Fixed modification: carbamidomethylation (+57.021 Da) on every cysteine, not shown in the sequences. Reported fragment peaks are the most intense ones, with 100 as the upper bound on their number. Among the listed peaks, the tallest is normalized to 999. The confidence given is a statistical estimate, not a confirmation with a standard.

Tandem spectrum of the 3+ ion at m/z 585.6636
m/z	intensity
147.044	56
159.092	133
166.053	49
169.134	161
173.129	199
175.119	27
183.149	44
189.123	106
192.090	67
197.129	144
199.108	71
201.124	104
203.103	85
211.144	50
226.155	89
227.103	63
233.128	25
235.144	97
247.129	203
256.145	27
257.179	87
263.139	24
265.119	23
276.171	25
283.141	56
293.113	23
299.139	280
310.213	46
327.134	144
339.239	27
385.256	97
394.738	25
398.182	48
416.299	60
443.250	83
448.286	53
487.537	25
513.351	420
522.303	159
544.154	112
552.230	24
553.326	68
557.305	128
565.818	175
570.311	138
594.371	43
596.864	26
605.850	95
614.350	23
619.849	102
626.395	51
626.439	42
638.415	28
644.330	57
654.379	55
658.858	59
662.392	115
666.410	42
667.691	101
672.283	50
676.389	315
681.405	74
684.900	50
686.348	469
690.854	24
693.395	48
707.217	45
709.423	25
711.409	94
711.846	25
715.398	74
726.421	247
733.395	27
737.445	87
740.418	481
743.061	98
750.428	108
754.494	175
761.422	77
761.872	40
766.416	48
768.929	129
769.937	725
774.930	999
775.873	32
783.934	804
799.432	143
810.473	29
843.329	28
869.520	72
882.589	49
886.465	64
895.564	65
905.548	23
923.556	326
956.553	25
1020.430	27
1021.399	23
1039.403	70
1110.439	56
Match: RLGTEEISPRVLQSLG (99%)
Modifications: none
Calculated mass: 1753.9686 Da
Explained intensity: 35%
Annotated peaks:
189.123  y_2
869.520  y_8
956.553  y_9
557.305  b_5
686.348  b_6
799.432  b_7
886.465  b_8
570.311  b_10++
619.849  b_11++
676.389  b_12++
740.418  b_13++
783.934  b_14++
774.930  b_14-H2O++
594.371  int(PRVLQ)
681.405  int(PRVLQS)

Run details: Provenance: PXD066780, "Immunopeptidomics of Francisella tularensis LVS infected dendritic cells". The peptides under study were measured in the absence of a protease digestion step. Acquisition was done on Q Exactive.